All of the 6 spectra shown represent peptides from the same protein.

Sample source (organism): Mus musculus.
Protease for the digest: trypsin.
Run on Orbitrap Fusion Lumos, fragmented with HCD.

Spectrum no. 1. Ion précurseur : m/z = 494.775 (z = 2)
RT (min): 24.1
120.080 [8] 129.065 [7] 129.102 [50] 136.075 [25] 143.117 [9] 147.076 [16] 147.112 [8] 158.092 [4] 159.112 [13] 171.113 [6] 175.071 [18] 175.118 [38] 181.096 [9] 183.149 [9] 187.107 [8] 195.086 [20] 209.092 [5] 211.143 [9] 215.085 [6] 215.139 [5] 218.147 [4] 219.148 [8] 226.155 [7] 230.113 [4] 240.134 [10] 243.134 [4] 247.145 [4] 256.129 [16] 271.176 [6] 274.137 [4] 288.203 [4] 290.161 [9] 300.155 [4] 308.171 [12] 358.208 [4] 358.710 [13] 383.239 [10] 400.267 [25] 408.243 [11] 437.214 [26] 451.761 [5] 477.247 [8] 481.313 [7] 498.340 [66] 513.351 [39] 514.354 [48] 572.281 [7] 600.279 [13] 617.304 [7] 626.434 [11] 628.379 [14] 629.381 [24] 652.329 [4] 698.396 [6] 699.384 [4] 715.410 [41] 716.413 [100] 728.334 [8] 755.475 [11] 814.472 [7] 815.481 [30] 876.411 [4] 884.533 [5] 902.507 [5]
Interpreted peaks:
- y1 +R, 175.12
- y3 +PK, 400.27
- y4 +L, 513.35
- y5 +D, 628.38
- y6 +S, 715.41
- y6 2+, 358.21
- y7 +V, 814.47
- b2 +SS, 175.07
- b3 +V, 274.14
- y1-NH3, 158.09
- y3-NH3, 383.24
- b3-H2O, 256.13
- a2, 147.08
ID: SSVSDLPKR
Reliability: confident
Alternative assignments: -

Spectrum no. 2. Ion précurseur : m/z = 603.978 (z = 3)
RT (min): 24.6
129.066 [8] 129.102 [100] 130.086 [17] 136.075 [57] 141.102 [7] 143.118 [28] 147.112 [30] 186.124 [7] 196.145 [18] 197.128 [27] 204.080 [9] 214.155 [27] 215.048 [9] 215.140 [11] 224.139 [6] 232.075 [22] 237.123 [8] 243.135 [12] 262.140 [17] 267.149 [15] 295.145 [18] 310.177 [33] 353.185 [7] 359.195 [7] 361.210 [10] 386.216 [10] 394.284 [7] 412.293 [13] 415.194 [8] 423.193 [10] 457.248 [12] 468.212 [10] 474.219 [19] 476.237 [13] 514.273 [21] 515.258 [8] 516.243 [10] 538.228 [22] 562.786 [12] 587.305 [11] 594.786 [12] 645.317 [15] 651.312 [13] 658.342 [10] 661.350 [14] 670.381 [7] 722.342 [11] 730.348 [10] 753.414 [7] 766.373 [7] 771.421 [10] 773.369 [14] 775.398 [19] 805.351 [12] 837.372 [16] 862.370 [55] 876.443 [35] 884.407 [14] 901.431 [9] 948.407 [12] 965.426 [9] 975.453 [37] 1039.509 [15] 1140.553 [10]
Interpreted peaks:
- y1 +K, 147.11
- y2 +D, 262.14
- y3 +V, 361.21
- y4 +D, 476.24
- y5 +K(cam), 661.35
- y6 +N, 775.40
- y7 +T, 876.44
- y8 +Y, 1039.51
- y9 +T, 1140.55
- b4, 412.29
- b6 +EE, 670.38
- b7 +T, 771.42
- b7 2+, 386.22
- y1-H2O, 129.10
- y1-NH3, 130.09
- b3-H2O 2+, 141.10
- b4-H2O, 394.28
- b7-H2O, 753.41
- a2, 143.12
- NK(cam)D internal, 415.19
- TNK(cam)D internal, 516.24
- immonium Y, 136.08
ID: GLKLEETYTNK(cam)DVDK
Reliability: fairly confident
Alternative assignments: -

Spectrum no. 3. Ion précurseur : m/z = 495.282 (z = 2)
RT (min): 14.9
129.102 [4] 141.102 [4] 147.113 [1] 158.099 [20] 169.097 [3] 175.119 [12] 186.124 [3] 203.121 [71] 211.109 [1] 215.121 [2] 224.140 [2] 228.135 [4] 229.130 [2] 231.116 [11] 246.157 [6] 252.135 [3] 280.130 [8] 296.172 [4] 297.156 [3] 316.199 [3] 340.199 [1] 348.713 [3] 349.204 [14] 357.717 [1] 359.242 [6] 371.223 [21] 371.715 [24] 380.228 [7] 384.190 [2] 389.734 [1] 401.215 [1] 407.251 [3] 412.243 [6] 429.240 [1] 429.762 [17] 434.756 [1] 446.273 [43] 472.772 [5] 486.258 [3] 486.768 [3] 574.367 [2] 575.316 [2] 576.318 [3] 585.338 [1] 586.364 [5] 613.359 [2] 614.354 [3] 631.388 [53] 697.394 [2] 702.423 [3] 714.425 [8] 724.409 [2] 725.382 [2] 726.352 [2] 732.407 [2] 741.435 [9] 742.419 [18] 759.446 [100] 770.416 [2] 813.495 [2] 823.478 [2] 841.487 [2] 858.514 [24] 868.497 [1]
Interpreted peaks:
- y1 +R, 175.12
- y2 +A, 246.16
- y3 +L, 359.24
- y4 +S, 446.27
- y5 +K(cam), 631.39
- y5 2+, 316.20
- y6 +Q, 759.45
- y6 2+, 380.23
- y7 +V, 858.51
- y7 2+, 429.76
- b2 +MV, 231.12
- y2-NH3, 229.13
- y6-H2O, 741.44
- y6-NH3, 742.42
- y6-H2O 2+, 371.22
- y6-NH3 2+, 371.72
- y7-NH3, 841.49
- a2, 203.12
- prec-NH3 2+, 486.77
- VQ internal, 228.14
- QK(cam)S internal, 401.22
ID: MVQK(cam)SLAR
Reliability: fairly confident
Alternative assignments: -

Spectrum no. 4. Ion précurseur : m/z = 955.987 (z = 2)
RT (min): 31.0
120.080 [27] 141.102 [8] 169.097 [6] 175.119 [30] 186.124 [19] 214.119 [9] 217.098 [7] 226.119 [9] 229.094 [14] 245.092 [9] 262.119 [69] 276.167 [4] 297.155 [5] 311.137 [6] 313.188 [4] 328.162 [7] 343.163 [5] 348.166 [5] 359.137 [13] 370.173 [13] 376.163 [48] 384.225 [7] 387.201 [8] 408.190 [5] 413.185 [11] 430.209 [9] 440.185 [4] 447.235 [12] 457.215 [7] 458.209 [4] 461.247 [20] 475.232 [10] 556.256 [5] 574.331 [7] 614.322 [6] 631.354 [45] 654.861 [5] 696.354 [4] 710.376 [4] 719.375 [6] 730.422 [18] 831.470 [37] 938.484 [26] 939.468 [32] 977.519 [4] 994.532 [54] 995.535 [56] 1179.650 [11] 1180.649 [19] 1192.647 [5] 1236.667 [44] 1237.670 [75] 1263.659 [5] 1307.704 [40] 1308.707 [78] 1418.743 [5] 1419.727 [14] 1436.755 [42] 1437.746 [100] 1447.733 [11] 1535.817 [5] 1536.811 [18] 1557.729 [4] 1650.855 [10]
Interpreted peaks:
- y1 +R, 175.12
- y2 +T, 276.17
- y4 +GQ, 461.25
- y5 +L, 574.33
- y6 +G, 631.35
- y7 +V, 730.42
- y8 +T, 831.47
- y9 +Y, 994.53
- y10 +K(cam), 1179.65
- y11 +G, 1236.67
- y12 +A, 1307.70
- y13 +E, 1436.76
- y14 +V, 1535.82
- b2 +FN, 262.12
- b3 +N, 376.16
- b4 +V, 475.23
- y3-NH3, 387.20
- y6-NH3, 614.32
- y13-H2O, 1418.74
- y13-NH3, 1419.73
- b2-NH3, 245.09
- b3-NH3, 359.14
- b4-H2O, 457.22
- b4-NH3, 458.21
- a3, 348.17
- a4, 447.24
- NV-CO internal, 186.12
- NV internal, 214.12
- NN internal, 229.09
- NNV internal, 328.16
- NVE internal, 343.16
- immonium F, 120.08
- y9 13C, 995.54
ID: FNNVEAGK(cam)YTVGLGQTR
Reliability: fairly confident
Alternative assignments: -

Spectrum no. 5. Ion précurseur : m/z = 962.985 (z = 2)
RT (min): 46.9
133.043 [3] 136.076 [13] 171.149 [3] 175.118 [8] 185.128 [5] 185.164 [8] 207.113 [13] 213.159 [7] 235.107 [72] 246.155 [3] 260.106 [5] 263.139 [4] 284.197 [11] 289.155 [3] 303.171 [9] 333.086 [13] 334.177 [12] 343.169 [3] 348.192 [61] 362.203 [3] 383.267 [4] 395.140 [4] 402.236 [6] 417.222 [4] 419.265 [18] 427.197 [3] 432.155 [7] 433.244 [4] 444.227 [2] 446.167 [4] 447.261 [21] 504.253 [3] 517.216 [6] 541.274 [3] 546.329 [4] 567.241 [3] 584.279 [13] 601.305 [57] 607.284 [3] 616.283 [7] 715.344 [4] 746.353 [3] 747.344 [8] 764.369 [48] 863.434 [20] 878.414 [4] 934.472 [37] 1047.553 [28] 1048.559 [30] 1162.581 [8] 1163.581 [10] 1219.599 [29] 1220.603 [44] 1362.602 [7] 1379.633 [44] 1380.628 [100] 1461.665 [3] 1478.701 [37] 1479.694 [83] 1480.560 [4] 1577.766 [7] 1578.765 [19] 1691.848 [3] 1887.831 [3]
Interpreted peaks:
- y1 +R, 175.12
- y2 +A, 246.16
- y4 +GN, 417.22
- y5 +S, 504.25
- y6 +P, 601.31
- y7 +Y, 764.37
- y8 +V, 863.43
- y9 +A, 934.47
- y10 +I, 1047.55
- y11 +D, 1162.58
- y12 +G, 1219.60
- y13 +C(cam), 1379.63
- y14 +V, 1478.70
- y15 +V, 1577.77
- b2 +YA, 235.11
- b3 +L, 348.19
- b4 +V, 447.26
- b5 +V, 546.33
- b8 +C(cam)GD, 878.41
- y3-NH3, 343.17
- y6-NH3, 584.28
- y7-H2O, 746.35
- y7-NH3, 747.34
- y13-NH3, 1362.60
- y14-NH3, 1461.67
- a2, 207.11
- a4, 419.27
- AL internal, 185.13
- LV-CO internal, 185.16
- LV internal, 213.16
- VC(cam) internal, 260.11
- VY internal, 263.14
- ALV internal, 284.20
- C(cam)GD internal, 333.09
- AVY internal, 334.18
- ALVV internal, 383.27
- VC(cam)GD internal, 432.16
- C(cam)GDI internal, 446.17
- immonium C(cam), 133.04
- immonium Y, 136.08
- y10 13C, 1048.56
- y11 13C, 1163.58
- y12 13C, 1220.60
ID: YALVVC(cam)GDIAVYPSGNAR
Reliability: confident
Alternative assignments: -

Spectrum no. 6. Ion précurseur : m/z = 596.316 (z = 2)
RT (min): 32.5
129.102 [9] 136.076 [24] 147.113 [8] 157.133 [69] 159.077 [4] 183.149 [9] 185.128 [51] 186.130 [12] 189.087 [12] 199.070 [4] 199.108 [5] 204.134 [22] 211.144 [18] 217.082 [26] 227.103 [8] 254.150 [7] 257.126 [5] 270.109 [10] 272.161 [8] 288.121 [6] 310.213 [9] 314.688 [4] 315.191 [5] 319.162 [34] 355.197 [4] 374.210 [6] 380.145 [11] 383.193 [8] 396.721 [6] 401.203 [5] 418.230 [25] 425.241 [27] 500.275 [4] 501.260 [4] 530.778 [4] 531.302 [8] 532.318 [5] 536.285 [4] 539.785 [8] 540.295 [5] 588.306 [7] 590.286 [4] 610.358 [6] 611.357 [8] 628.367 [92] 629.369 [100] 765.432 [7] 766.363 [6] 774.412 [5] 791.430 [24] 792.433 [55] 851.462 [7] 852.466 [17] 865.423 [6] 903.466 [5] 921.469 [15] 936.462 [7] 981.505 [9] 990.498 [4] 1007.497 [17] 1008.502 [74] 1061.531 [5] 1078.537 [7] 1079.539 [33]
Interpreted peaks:
- y1 +K, 147.11
- y2 +G, 204.13
- y3 +D, 319.16
- y4 +V, 418.23
- y6 +PL, 628.37
- y6 2+, 314.69
- y7 +Y, 791.43
- y9 +SE, 1007.50
- y10 +A, 1078.54
- b2 +LA, 185.13
- b3 +S, 272.16
- b4 +E, 401.20
- b7 +YPL, 774.41
- y1-H2O, 129.10
- y6-H2O, 610.36
- b3-H2O, 254.15
- b4-H2O, 383.19
- a2, 157.13
- AS internal, 159.08
- PL-CO internal, 183.15
- SE-CO internal, 189.09
- SE-H2O internal, 199.07
- PL internal, 211.14
- SE internal, 217.08
- ASE-H2O internal, 270.11
- ASE internal, 288.12
- PLV internal, 310.21
- YPL internal, 374.21
- SEY internal, 380.15
- PLVD internal, 425.24
- immonium Y, 136.08
- b2 13C, 186.13
ID: LASEYPLVDGK
Reliability: confident
Alternative assignments: -

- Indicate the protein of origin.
  Hydroxymethylglutaryl-CoA synthase, mitochondrial (Hmgcs2, P54869).

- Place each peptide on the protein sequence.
  FNNVEAGKYTVGLGQTR (76-92), YALVVCGDIAVYPSGNAR (189-206), LASEYPLVDGK (246-256), MVQKSLAR (307-314), GLKLEETYTNKDVDK (340-354), SSVSDLPKR (440-448).

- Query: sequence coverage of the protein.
  Residue count: 78 covered of 508 total (15%).